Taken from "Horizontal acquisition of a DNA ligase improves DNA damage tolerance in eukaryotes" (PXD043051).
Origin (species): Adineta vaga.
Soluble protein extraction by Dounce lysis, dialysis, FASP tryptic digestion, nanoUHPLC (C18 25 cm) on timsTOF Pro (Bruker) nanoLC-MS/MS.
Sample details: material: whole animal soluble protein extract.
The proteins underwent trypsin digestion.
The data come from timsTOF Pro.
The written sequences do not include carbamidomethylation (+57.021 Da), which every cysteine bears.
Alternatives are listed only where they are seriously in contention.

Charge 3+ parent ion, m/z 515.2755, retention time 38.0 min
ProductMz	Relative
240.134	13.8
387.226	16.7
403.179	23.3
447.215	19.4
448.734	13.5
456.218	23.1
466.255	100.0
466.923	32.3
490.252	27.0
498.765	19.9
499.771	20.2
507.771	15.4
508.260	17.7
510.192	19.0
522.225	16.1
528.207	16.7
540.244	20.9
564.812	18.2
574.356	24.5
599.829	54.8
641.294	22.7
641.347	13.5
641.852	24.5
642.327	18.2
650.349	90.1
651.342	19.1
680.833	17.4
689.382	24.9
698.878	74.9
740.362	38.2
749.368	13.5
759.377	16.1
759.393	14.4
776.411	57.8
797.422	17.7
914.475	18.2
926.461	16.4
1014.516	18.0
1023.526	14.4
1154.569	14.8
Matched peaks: 387.226 int(TAIT); 448.734 y8-17^2; 466.255 y13^3; 498.765 y9-18^2; 507.771 y9^2; 574.356 y5; 599.829 y11^2; 641.347 y12-18^2; 650.349 y12^2; 689.382 y6; 698.878 y13^2; 759.393 y7-17; 776.411 y7; 1014.516 y9
Leading candidate: FPTAITHSDSLVQK
Posterior probability: 99%
Error: +0.3 ppm
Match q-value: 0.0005
Order not fixed by the main ion series: A4-I5, T6-H7, S10-K14